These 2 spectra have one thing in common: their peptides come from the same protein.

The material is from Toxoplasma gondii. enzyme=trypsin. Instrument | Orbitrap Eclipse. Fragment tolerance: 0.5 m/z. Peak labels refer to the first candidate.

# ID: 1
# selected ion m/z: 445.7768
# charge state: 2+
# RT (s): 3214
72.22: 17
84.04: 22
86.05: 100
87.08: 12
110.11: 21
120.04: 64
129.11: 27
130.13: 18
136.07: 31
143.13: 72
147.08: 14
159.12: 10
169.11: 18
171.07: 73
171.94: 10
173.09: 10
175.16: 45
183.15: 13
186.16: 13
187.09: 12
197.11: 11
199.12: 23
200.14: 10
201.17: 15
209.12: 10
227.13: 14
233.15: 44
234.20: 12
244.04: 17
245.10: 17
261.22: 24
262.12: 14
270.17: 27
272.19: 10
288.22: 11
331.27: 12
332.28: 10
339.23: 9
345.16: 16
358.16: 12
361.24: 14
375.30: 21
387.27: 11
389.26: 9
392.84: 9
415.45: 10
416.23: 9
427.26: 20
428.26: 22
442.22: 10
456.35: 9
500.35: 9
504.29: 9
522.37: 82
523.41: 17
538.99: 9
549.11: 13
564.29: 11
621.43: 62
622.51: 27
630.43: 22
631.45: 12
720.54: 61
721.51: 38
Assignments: 175.16: y1+ +R | 375.30: y3+ +LS | 522.37: y4+ +F | 621.43: y5+ +V | 720.54: y6+ +V | 171.07: b2+ +AV | 270.17: b3+ +V | 504.29: y4-H2O+ | 143.13: a2+ | 72.22: immonium V | 86.05: immonium L/I | 120.04: immonium F | 523.41: y4+ isotope | 622.51: y5+ isotope
Candidate sequences:
  AVVVFLSR [99%]

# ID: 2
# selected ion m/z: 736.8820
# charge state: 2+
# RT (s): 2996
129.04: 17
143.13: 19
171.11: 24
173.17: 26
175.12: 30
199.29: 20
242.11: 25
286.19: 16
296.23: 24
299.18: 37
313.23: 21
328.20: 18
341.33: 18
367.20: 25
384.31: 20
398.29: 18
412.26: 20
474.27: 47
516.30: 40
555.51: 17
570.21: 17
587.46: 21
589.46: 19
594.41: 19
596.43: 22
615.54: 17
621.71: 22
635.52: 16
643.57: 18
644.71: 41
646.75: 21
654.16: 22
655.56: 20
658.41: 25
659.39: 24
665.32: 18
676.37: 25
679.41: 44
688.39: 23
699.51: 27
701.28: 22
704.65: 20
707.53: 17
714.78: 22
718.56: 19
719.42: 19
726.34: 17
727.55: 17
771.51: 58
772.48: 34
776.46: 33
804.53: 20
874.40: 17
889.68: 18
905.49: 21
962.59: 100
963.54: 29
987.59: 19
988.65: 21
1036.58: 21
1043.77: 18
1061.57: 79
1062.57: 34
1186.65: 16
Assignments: 175.12: y1+ +R | 776.46: y7+ | 905.49: y8+ +E | 962.59: y9+ +G | 1061.57: y10+ +V | 171.11: b2+ +AV | 242.11: b3+ +A | 299.18: b4+ +G | 412.26: b5+ +I | 679.41: b8-H2O+ | 143.13: a2+ | 384.31: a5+ | 701.28: y14++ or y6-H2O+ | 963.54: y9+ isotope | 1062.57: y10+ isotope
Candidate sequences:
  AVAGIVGEGSLC[Carbamidomethyl]PSR [99%]

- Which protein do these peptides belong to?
  Transcription factor/nuclear export subunit 2 (TGME49_270930, S8F4P7).